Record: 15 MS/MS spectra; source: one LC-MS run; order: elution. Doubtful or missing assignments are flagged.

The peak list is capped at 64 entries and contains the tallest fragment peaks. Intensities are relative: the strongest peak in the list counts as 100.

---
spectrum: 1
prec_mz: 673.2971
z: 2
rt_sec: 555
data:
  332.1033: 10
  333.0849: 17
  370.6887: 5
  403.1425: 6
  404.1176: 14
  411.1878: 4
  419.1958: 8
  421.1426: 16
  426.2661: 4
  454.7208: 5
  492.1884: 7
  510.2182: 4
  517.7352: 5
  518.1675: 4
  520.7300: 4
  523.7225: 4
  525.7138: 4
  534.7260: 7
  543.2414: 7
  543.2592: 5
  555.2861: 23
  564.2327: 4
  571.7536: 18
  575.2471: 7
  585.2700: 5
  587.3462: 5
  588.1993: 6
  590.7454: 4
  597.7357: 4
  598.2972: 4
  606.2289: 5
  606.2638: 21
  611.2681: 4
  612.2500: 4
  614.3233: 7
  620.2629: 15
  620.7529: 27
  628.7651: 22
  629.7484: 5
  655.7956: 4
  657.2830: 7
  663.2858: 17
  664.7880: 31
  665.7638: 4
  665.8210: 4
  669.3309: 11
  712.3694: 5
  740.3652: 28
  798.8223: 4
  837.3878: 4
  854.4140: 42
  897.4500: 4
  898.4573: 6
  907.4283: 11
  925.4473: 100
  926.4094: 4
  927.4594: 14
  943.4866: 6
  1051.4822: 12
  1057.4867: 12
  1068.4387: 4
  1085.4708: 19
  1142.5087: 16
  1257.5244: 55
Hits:
1. RPTAENANAC[Carbamidomethyl]GNA: 0.99
Elemental formula: C51H84N20O21S | Error: -3.3 ppm | Explained intensity: 60% | Bond coverage: 8 of 12 | Protein's organism: Caulobacter vibrioides | Cleavage: one end was not made by the enzyme
What each peak is: 925.4473 b9+ | 854.4140 b8+ | 664.7880 parent-NH3++ | 740.3652 b7+ | 555.2861 b5+ | 628.7651 b12++ | 1085.4708 b10+ | 571.7536 b11++ | 1142.5087 b11+ | 421.1426 y4+ | 620.2629 b12-NH3++ | 404.1176 y4-NH3+ | 1057.4867 a10+ | 907.4283 b9-H2O+ | 669.3309 b6+ | 332.1033 internal C[Carbamidomethyl]GN | 419.1958 b8-NH3++ | 492.1884 y5+ | 543.2414 b10++ | 534.7260 b10-NH3++ | 606.2289 y6+ | 370.6887 b7++ | 454.7208 b9-NH3++ | 712.3694 a7+ | 897.4500 a9+ | 837.3878 b8-NH3+ | 1068.4387 b10-NH3+

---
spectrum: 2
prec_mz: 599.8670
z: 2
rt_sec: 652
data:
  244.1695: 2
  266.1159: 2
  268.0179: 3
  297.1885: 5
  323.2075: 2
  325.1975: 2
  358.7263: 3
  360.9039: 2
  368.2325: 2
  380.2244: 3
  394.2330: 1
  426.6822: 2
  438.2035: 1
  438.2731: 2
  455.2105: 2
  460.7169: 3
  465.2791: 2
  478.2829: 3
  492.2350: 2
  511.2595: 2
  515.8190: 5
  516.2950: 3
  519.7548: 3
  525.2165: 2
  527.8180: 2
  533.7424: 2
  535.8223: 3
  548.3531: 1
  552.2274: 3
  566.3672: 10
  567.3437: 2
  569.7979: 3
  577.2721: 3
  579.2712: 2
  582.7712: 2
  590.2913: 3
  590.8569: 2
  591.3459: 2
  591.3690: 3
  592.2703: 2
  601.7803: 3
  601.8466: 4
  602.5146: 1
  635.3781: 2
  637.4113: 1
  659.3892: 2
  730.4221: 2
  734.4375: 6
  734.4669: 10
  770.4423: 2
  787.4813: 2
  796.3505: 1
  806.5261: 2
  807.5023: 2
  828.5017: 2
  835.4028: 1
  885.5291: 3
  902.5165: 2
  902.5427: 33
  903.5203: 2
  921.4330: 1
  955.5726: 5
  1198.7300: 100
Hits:
1. PAKPAPAPPKPK: 0.99
Elemental formula: C57H95N15O13 | Error: -3.3 ppm | Explained intensity: 64% | Bond coverage: 7 of 11 | Protein's organism: Caulobacter vibrioides | Cleavage: one end was not made by the enzyme
What each peak is: 1198.7300 parent+ | 902.5427 y9+ | 566.3672 y5+ | 734.4669 y7+ | 297.1885 b3+ | 515.8190 y10++ | 955.5726 b10+ | 885.5291 y9-NH3+ | 478.2829 b10++ | 323.2075 internal PPK | 591.3459 parent-NH3++ | 465.2791 b5+ | 244.1695 y2+ | 590.8569 parent-H2O++ | 730.4221 b8+ | 637.4113 y6+

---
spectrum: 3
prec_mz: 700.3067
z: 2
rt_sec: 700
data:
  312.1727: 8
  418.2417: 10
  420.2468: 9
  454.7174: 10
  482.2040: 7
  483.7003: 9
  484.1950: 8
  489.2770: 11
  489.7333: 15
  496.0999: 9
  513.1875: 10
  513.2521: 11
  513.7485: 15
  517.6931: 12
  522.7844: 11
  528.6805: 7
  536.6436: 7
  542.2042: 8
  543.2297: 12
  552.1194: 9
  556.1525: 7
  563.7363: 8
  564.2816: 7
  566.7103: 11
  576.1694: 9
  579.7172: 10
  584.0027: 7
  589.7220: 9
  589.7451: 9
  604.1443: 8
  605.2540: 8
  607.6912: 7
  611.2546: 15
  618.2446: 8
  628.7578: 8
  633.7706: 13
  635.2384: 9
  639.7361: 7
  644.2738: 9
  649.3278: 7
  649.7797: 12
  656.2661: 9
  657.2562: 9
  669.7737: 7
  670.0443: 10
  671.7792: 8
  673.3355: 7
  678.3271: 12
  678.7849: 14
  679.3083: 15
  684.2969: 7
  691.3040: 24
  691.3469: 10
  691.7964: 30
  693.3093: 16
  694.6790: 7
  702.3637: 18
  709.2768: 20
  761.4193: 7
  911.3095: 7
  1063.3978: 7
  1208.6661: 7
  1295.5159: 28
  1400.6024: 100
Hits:
1. LKGEDLSDADRK with an iron(III) ion in place of three protons (+52.911 Da); the site is not settled: 0.30
2. other: 0.70
What each peak is: 691.7964 parent-NH3++ | 691.3040 parent-H2O++ | 709.2768 b6+ | 489.2770 y4+ | 418.2417 y3+ | 579.7172 y10++ | 691.3469 y6+ | 542.2042 y9-H2O++ | 618.2446 b11-H2O++ | 673.3355 y6-H2O+

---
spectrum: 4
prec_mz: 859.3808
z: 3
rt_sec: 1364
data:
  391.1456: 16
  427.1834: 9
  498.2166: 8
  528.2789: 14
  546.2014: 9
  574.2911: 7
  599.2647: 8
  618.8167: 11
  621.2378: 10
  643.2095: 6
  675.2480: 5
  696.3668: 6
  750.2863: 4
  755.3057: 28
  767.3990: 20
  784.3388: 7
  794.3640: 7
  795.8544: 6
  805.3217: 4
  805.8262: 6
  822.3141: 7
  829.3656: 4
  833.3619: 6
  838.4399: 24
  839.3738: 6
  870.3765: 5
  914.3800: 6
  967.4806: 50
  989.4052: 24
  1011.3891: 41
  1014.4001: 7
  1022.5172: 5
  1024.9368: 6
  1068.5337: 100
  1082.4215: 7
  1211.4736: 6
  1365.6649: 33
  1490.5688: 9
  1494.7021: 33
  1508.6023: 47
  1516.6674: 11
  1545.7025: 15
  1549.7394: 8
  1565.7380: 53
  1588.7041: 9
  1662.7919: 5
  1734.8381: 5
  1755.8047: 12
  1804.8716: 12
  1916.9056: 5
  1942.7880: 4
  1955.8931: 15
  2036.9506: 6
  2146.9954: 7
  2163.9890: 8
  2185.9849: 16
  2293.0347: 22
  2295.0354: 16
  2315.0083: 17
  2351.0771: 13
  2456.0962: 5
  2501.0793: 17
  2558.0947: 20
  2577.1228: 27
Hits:
1. KAGEAAPAAAETPAEEAPAAETEEGEG plus a sodium ion in place of a proton (+21.982 Da), site not determined: 0.90
Protein's organism: Caulobacter vibrioides
What each peak is: 1068.5337 b12+ | 1565.7380 b17+ | 967.4806 b11+ | 1508.6023 y15+ | 1011.3891 y10+ | 1365.6649 b15+ | 1494.7021 b16+ | 838.4399 b10+ | 767.3990 b9+ | 2501.0793 b26+ | 2315.0083 b24+ | 2185.9849 b23+ | 391.1456 y4+ | 1955.8931 b21+ | 528.2789 b6+ | 1804.8716 b20+ | 618.8167 b14++ | 621.2378 y6+ | 427.1834 internal PAEE | 1490.5688 y15-H2O+ | 498.2166 internal PAEEA | 574.2911 b13-H2O++ | 1082.4215 y11+ | 696.3668 b8+ | 1211.4736 y12+ | 1662.7919 b18+

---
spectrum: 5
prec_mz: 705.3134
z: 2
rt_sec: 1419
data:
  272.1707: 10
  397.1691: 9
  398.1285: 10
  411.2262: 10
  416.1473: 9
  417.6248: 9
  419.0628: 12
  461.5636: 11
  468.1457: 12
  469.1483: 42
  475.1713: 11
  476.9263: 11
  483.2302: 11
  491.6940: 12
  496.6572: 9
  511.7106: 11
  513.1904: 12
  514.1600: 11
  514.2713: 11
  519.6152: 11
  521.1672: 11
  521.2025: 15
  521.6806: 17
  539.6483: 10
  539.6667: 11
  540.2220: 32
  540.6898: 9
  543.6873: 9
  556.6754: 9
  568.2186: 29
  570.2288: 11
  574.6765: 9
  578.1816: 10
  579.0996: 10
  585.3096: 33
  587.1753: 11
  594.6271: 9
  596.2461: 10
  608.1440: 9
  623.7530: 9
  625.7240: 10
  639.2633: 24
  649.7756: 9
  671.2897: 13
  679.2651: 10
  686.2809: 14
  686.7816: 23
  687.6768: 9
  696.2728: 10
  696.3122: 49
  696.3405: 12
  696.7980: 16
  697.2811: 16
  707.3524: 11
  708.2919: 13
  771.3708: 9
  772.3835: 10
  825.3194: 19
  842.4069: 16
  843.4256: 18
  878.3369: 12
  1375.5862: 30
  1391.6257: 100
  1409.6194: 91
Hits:
1. SLEDVAGEAGANPR plus an aluminium ion in place of three protons (+23.958 Da), site not determined: 0.90
Protein's organism: Caulobacter vibrioides
What each peak is: 1409.6194 parent+ | 696.3122 parent-H2O++ | 469.1483 b4+ | 585.3096 y6+ | 540.2220 a5+ | 568.2186 b5+ | 639.2633 b6+ | 825.3194 b8+ | 696.7980 parent-NH3++ | 842.4069 y9+ | 878.3369 b9-H2O+ | 696.3405 y7-H2O+ | 514.2713 y5+ | 272.1707 y2+ | 596.2461 y12-H2O++ | 696.2728 b7+ | 771.3708 y8+

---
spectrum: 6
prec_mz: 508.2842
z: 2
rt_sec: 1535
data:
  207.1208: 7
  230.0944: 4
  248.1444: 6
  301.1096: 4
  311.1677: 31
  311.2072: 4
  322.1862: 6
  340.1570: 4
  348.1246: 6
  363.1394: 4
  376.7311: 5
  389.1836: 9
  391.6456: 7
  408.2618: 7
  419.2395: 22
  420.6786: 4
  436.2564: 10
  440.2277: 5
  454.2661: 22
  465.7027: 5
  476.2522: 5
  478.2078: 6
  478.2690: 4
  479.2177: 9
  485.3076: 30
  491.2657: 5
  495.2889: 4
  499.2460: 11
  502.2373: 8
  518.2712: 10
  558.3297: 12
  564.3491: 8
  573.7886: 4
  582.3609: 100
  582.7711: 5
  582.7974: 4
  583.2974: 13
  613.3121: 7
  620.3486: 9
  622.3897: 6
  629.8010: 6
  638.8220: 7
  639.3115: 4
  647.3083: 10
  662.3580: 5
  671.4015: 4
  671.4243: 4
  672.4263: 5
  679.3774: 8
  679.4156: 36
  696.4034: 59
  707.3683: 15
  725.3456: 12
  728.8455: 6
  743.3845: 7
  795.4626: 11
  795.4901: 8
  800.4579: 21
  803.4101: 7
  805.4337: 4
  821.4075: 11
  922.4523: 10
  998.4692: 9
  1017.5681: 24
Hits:
1. GYVNPPAGLK: 0.90
Elemental formula: C47H74N12O13 | Error: +4.0 ppm | Explained intensity: 30% | Bond coverage: 4 of 9 | Protein's organism: Caulobacter vibrioides | Cleavage: one end was not made by the enzyme
What each peak is: 582.3609 y6+ | 696.4034 y7+ | 485.3076 y5+ | 795.4626 y8+ | 436.2564 internal PPAGL | 679.3774 y7-NH3+

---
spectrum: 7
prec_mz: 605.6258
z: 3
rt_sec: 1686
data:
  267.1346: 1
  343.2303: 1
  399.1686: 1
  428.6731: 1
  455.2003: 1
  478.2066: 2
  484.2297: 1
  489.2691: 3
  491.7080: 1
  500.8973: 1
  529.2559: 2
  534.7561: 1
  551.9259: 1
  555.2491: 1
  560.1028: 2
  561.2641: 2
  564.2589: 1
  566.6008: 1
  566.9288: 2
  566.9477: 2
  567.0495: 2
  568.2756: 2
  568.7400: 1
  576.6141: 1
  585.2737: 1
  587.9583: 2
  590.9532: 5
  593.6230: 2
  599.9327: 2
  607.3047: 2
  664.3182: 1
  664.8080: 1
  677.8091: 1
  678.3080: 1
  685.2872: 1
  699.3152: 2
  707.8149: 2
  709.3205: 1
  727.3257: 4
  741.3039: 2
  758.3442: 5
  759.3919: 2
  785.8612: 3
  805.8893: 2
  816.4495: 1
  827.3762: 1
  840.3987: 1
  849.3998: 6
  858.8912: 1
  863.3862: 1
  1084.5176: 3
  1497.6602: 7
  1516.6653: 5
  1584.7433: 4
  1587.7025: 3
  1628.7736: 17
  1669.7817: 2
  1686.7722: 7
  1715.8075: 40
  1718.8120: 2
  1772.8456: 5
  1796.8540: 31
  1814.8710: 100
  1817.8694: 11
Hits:
1. VSITKDDTTIVDGVGEK and a calcium ion in place of two protons (+37.947 Da), position not fixed by the fragments: 0.40
2. other: 0.60
What each peak is: 1814.8710 parent+ | 1715.8075 y16+ | 1628.7736 y15+ | 1497.6602 y14-H2O+ | 849.3998 y16-H2O++ | 758.3442 y14++ | 489.2691 y5+ | 805.8893 y15-H2O++ | 759.3919 b7+ | 707.8149 y13++ | 741.3039 y7+ | 699.3152 y13-NH3++

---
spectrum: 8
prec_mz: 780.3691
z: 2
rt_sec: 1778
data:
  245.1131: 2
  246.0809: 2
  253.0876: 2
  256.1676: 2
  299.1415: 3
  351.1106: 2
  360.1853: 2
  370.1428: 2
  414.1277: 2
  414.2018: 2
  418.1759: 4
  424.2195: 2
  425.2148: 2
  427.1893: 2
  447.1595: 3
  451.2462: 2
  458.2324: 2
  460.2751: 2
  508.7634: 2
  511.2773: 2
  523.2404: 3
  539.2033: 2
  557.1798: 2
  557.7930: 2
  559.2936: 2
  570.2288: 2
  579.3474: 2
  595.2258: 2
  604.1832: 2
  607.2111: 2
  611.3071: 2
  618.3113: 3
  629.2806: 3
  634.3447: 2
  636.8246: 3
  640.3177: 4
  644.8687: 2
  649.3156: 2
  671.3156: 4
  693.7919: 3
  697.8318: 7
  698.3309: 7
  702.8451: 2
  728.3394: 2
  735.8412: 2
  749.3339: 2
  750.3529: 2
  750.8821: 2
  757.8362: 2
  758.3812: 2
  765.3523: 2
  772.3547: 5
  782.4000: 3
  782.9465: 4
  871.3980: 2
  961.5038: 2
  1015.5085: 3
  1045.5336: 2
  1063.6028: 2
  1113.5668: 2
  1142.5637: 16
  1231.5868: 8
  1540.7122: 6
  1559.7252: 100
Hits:
1. YYSTRPFVQHDF: 0.65
2. other: 0.35
What each peak is: 1142.5637 b9+ | 697.8318 b11++ | 698.3309 b11++ isotope | 640.3177 b10++ | 671.3156 b5+ | 418.1759 y3+ | 299.1415 a2+ | 750.3529 b6-H2O+ | 458.2324 b7++ | 1045.5336 y8+ | 871.3980 y7-H2O+

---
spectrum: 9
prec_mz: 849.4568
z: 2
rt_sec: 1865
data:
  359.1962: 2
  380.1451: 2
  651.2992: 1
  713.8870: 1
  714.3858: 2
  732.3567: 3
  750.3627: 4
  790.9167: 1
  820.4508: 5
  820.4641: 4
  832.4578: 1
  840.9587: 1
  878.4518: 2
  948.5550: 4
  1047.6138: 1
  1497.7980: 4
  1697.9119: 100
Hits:
1. SLASYEVKPGLTAYAK: 0.90
Elemental formula: C78H124N18O24 | Error: -2.7 ppm | Explained intensity: 94% | Bond coverage: 6 of 15 | Protein's organism: Caulobacter vibrioides | Cleavage: one end was not made by the enzyme
What each peak is: 1697.9119 parent+ | 820.4508 y8+ | 948.5550 y9+ | 750.3627 b7+ | 1497.7980 y14+ | 732.3567 b7-H2O+ | 714.3858 y13++ isotope | 359.1962 b4+ | 878.4518 b8+ | 651.2992 b6+ | 713.8870 y13++ | 840.9587 parent-NH3++ | 1047.6138 y10+

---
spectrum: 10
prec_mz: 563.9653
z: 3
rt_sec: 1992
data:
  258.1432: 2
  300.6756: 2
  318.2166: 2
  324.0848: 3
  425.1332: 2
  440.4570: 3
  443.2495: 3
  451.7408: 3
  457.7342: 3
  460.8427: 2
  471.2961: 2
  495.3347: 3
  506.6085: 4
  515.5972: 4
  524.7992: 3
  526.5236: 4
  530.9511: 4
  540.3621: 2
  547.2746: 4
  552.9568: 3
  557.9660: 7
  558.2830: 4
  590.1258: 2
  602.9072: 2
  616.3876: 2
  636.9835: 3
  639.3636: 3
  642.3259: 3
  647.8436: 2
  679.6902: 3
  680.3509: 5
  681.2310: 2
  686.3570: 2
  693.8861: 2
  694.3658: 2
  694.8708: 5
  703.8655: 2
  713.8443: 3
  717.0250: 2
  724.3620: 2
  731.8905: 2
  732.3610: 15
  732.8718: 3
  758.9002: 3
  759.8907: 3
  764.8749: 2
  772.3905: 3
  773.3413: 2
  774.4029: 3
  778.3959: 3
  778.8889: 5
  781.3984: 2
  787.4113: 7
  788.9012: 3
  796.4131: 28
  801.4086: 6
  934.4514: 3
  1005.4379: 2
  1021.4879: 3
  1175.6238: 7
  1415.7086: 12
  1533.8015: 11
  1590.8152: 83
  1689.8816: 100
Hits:
1. VGEEVEIVGIRPVQK and a calcium ion in place of two protons (+37.947 Da), position not fixed by the fragments: 0.90
Protein's organism: Caulobacter vibrioides
What each peak is: 1689.8816 parent+ | 1590.8152 y14+ | 1415.7086 b13+ | 1533.8015 y13+ | 787.4113 y14-NH3++ | 557.9660 parent-H2O+++ | 558.2830 parent-NH3+++ | 324.0848 b3+ | 758.9002 y13-NH3++ | 772.3905 b14++ | 258.1432 y2-NH3+ | 681.2310 b6+ | 471.2961 y4+

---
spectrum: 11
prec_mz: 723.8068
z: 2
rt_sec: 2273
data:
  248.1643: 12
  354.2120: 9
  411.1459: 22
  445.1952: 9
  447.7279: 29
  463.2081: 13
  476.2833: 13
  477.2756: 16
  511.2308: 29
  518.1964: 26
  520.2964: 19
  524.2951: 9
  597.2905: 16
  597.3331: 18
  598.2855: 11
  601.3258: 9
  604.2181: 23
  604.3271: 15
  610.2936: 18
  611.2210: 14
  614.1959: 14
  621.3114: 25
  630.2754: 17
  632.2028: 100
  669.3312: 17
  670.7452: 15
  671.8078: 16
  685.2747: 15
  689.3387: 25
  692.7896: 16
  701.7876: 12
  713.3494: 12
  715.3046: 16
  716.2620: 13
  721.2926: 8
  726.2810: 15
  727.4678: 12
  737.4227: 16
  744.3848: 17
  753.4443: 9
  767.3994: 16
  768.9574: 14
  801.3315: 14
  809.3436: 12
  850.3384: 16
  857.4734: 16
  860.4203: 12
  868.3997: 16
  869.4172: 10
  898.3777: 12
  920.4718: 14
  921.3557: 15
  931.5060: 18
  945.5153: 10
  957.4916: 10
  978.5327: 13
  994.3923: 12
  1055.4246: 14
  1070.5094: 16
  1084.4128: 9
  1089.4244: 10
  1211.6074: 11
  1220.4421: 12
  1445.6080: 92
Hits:
1. YDLSEFAAYDTK, carrying an aluminium ion in place of three protons (+23.958 Da) at an undetermined site: 0.90
Protein's organism: Caulobacter vibrioides
What each peak is: 632.2028 b5+ | 604.2181 a5+ | 597.2905 y5+ | 715.3046 parent-NH3++ | 921.3557 b8+ | 1055.4246 y9+ | 614.1959 b5-H2O+ | 248.1643 y2+ | 1084.4128 b9+

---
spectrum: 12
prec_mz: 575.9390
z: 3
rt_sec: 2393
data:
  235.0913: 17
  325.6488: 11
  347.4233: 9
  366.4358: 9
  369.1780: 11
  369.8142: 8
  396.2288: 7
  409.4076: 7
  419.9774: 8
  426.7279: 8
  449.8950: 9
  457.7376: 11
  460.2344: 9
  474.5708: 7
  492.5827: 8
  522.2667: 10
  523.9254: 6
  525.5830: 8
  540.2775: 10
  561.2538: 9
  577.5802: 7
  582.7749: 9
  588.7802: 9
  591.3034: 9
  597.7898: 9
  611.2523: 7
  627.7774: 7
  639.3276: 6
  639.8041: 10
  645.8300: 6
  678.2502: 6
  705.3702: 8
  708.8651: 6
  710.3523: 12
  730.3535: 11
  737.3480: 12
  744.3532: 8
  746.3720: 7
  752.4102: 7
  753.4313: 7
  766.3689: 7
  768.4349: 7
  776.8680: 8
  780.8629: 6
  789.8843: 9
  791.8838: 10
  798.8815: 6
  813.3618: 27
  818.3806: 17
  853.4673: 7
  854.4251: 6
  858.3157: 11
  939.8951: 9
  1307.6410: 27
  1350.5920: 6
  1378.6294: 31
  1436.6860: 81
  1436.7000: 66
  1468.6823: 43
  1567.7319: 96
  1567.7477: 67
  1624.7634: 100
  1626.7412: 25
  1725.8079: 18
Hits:
1. TGMELVQIKPGEGISE and a calcium ion in place of two protons (+37.947 Da), position not fixed by the fragments: 0.90
Protein's organism: Caulobacter vibrioides
What each peak is: 1624.7634 y15+ | 1567.7319 y14+ | 1436.7000 y13+ | 1378.6294 b13+ | 1307.6410 y12+ | 1725.8079 parent+ | 235.0913 y2+ | 737.3480 b14-H2O++ | 789.8843 b15++ | 588.7802 y11-H2O++ | 597.7898 y11++ | 746.3720 b14++ | 780.8629 b15-H2O++

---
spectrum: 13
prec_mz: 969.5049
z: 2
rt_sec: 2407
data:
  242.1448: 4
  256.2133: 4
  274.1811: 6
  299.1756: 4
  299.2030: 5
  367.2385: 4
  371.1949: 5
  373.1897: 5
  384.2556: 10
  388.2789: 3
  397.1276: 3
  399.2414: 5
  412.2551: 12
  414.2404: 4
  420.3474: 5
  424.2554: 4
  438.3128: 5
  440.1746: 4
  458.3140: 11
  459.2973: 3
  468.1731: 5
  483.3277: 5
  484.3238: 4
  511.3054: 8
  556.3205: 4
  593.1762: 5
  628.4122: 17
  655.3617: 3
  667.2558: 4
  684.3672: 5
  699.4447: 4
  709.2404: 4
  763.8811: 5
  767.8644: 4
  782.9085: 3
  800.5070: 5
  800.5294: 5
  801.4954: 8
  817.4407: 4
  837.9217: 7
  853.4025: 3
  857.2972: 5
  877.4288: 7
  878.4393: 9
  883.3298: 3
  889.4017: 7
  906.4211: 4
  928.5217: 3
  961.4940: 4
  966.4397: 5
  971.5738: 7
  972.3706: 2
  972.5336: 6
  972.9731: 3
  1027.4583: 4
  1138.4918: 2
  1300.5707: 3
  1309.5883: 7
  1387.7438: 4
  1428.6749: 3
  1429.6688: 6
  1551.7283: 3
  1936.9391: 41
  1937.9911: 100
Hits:
1. ALAGVVGDN[Ammonia-loss]DDQTAGIAIVR: 0.20
2. ALAGVVGDNDDQ[Ammonia-loss]TAGIAIVR: 0.20
3. other: 0.60
The doubt is over which residue is modified.
What each peak is (top candidate): 1937.9911 parent+ | 628.4122 y6+ | 412.2551 b5+ | 458.3140 y4+ | 877.4288 y18++ | 800.5070 y8+ | 763.8811 y15++ | 699.4447 y7+ | 1551.7283 b17+ | 1138.4918 b12+

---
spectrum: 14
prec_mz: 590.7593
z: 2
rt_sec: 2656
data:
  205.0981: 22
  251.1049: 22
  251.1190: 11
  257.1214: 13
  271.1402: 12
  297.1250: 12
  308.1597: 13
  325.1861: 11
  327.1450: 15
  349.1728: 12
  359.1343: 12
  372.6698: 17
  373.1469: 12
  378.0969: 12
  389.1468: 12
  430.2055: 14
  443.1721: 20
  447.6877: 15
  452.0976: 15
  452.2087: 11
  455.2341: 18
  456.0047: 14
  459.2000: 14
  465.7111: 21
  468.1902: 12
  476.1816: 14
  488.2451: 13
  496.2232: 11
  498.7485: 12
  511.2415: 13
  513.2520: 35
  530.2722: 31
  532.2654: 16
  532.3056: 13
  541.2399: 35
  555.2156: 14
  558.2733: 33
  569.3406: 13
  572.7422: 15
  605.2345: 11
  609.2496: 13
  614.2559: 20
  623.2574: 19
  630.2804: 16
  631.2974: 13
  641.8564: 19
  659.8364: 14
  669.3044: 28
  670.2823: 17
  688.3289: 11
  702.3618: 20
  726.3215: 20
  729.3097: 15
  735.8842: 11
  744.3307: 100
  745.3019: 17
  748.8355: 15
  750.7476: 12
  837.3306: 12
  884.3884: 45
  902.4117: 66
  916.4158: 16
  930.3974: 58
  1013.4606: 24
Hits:
1. QAAMGVEGWTM: 0.98
Elemental formula: C50H77N13O16S2 | Error: -1.0 ppm | Explained intensity: 41% | Bond coverage: 5 of 10 | Protein's organism: Caulobacter vibrioides | Cleavage: one end was not made by the enzyme
What each peak is: 744.3307 b8+ | 902.4117 a9+ | 930.3974 b9+ | 541.2399 b6-NH3+ | 558.2733 b6+ | 530.2722 a6+ | 669.3044 b7-H2O+ | 1013.4606 b10-H2O+ | 251.1049 y2+ | 726.3215 b8-H2O+ | 623.2574 y5+ | 670.2823 b7-NH3+ | 459.2000 b5+ | 271.1402 b3+ | 373.1469 internal EGW | 605.2345 y5-H2O+

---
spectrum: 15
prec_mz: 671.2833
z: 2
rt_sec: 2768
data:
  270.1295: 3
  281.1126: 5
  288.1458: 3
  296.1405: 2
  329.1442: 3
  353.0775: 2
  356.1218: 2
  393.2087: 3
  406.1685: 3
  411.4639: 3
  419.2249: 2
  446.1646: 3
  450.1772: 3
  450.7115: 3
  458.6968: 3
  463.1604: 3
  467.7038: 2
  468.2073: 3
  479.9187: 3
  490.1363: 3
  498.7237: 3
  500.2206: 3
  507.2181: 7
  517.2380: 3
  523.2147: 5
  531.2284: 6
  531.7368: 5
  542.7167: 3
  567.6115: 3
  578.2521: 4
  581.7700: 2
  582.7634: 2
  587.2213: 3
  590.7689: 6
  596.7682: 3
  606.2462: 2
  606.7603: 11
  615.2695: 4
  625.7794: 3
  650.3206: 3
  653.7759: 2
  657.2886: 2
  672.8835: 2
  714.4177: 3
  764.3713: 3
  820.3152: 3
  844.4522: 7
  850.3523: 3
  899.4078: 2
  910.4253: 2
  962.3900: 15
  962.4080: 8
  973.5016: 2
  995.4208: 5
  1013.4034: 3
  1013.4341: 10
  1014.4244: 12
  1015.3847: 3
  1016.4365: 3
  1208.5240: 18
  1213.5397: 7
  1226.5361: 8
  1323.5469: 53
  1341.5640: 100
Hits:
1. EGAAPDQLAAVFD with a calcium ion in place of two protons (+37.947 Da); the site is not settled: 0.40
2. other: 0.60
What each peak is: 1341.5640 parent+ | 1208.5240 b12+ | 962.3900 b10+ | 1013.4341 y9+ | 281.1126 y2+ | 995.4208 y9-H2O+ | 820.3152 b8+ | 329.1442 b4+

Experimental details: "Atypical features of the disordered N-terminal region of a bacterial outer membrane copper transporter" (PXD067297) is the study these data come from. Sampled organism(s): Caulobacter vibrioides NA1000. Conditions of this sample: strain: NA1000; medium: PYE. Digestion of the proteins employed trypsin. Recorded on timsTOF Pro.